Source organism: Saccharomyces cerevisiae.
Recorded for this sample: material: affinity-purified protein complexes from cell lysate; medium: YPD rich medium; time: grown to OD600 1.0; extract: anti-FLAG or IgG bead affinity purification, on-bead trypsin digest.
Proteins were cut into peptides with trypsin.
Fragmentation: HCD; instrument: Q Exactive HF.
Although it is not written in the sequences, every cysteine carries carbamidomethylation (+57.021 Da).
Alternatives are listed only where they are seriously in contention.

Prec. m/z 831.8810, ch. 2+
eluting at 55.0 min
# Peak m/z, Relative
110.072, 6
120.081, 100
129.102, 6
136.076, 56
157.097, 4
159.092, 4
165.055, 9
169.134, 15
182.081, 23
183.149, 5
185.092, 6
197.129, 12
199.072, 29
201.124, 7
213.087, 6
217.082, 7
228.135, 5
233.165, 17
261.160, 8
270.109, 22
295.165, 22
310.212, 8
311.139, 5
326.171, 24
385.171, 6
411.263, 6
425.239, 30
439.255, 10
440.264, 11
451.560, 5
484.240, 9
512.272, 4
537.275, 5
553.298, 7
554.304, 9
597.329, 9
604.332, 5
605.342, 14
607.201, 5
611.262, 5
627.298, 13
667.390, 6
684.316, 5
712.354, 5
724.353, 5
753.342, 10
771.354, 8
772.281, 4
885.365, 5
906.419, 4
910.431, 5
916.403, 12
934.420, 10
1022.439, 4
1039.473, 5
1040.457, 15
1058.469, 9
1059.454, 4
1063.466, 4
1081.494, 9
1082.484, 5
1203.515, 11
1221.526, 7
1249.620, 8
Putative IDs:
  NDPSPIEWIFDDSK 0.90
Molecular formula: C75H107N17O26
Theoretical neutral mass: 1661.7573 Da
Matched intensity: 21%
Cleavages seen: 5 of 13
From protein: Actin-like protein ARP8 (ARP8, Q12386)
Species: Saccharomyces cerevisiae
Neutral mass: 1661.747 Da
Peak identities: 120.081 = immonium F; 753.342 = b7+; 1249.620 = y10+; 129.102 = y1-H2O+; 611.262 = y5+; 910.431 = y7+; 1039.473 = y8+; 724.353 = y6+; 159.092 = immonium W; 1022.439 = y8-NH3+